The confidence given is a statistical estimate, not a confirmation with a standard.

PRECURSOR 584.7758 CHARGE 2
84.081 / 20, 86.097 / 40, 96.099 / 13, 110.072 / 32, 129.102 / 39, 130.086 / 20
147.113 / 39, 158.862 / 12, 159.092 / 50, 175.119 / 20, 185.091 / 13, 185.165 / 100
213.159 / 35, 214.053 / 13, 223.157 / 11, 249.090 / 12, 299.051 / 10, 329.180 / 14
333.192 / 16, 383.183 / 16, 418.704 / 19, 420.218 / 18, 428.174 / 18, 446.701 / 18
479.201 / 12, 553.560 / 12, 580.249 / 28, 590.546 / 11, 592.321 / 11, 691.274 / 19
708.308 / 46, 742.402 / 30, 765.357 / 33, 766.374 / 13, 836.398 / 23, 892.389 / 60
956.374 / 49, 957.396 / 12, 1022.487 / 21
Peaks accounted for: 175.12 y1, 420.22 y4, 580.25 y5, 708.31 y6, 428.17 y7^2+, 213.16 b2, 892.39 y8-CH4SO, 185.17 a2, 86.10 L/I immonium
Proposed sequence: LVTM[+15.9949]QC[+57.0215]SGTR (0.99)
Mods: oxidation on M4 and carbamidomethylation on C6
Chemical formula: C45H81N15O17S2
Calculated monoisotopic mass: 1167.5376 Da
Mass error: -0.5 ppm
Share of listed intensity explained: 37%
Bond coverage: 6 of 9
Protein match: Oxidoreductase molybdopterin-binding domain-containing protein (ASPBRDRAFT_173972, A0A1L9UNY7)
Position in protein: 233-242
Organism: Aspergillus brasiliensis
Precursor neutral mass: 1167.537 Da

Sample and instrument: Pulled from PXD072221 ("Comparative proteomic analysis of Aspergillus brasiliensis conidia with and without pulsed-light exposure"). The sample analysed here came from Aspergillus brasiliensis CBS 101740. The enzyme used for digestion was trypsin. The spectra were recorded on Q Exactive HF.